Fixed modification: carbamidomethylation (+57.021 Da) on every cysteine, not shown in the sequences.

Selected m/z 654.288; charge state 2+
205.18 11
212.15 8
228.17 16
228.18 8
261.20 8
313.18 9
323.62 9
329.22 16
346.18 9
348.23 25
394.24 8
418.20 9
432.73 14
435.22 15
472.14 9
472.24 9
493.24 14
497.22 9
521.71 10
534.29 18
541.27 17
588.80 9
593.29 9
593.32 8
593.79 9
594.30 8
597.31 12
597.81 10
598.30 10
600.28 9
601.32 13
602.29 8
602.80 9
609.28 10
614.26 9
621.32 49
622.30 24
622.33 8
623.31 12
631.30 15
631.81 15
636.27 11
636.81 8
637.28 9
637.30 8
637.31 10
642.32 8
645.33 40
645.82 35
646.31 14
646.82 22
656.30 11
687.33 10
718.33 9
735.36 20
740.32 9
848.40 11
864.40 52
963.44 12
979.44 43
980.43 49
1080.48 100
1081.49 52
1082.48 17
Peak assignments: y(3) = 261.20 | y(4) = 348.23 | y(6) = 534.29 | y(7) = 621.32 | y(8) = 735.36 | y(9) = 864.40 | y(9)^2 = 432.73 | y(10) = 979.44 | y(11) = 1080.48 | y(12)^2 = 597.31 | b(2) = 228.17 | b(3) = 329.22 | b(6) = 687.33 | y(8)-NH3 = 718.33 | parent-H2O^2 = 645.33 | y(7) isotope = 622.30 | y(11) isotope = 1081.49
First choice: NITDENSGESGGK
How sure: 0.99
Runners-up: none close
Elemental formula: C50H82N16O25 | Backbone bonds with an ion: 9 of 12 | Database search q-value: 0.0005 | Protein match: Intermembrane lipid transfer protein VPS13 (VPS13, Q07878)

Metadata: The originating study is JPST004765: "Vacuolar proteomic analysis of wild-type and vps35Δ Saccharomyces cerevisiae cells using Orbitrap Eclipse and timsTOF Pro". The origin of the sample is Saccharomyces cerevisiae. Experimental condition: strain: BY4741; material: isolated vacuoles; genotype: vps35 deletion; time: stationary phase. Proteins were subjected to digestion with trypsin. Fragments were measured at unit resolution, so match them within 0.5 m/z.